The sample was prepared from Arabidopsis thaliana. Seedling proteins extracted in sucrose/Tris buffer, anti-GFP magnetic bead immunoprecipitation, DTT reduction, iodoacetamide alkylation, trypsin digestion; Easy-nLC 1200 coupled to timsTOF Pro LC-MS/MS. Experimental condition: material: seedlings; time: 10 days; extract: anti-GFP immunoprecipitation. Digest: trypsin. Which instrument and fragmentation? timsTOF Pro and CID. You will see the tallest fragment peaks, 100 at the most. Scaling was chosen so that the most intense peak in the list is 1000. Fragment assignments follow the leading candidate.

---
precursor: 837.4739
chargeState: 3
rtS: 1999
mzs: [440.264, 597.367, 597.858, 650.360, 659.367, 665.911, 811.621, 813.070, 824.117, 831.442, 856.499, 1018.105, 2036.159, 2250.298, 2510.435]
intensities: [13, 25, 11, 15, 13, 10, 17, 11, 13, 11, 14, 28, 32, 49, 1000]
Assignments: 440.264: y4; 597.367: y11^2; 659.367: b11^2; 650.360: b11-H2O^2
Candidates, best first: {"FISKPNEVHKHPPAVYLLPPAR": "60%", "anything else": "40%"}